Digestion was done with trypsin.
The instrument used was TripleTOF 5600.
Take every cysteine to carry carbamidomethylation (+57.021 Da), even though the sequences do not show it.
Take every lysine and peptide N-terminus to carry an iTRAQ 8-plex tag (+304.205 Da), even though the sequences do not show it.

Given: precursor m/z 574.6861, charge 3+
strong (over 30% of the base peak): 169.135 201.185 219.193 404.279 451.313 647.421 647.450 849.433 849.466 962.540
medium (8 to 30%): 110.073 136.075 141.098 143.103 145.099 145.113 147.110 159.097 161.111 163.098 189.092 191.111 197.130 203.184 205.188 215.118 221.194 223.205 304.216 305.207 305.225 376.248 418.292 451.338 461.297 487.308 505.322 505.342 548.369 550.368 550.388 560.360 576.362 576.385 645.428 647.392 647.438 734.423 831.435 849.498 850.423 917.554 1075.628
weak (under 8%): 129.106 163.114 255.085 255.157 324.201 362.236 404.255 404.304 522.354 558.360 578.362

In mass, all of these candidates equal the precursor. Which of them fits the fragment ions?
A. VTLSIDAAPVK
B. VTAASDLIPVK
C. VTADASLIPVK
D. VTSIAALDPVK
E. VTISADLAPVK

Answer: B, VTAASDLIPVK. Matched b and y ions stand at 6 for A, 11 for B, 9 for C, 6 for D and 6 for E.

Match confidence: confident, 99%
Assignments:
  404.279 b1
  451.313 y1
  487.308 b2-H2O
  505.322 b2
  548.369 a3
  550.388 y2
  558.360 b3-H2O
  576.362 b3
  647.392 b4
  647.438 y3
  734.423 b5
  831.435 b6-H2O
  849.466 b6
  962.540 b7
  1075.628 b8